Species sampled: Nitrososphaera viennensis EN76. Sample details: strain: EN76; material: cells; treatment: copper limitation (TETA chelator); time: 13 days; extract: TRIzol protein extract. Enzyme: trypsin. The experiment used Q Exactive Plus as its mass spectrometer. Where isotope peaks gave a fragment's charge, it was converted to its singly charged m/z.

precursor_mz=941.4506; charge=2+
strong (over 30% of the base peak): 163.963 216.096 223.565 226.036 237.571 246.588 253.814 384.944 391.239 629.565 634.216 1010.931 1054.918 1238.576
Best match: SGAVMVVHAHGDNTDMLK
Posterior probability: 60%
Competing matches: anything else 40%
Assignments: 391.239 y3 | 1238.576 y11 | 216.096 b3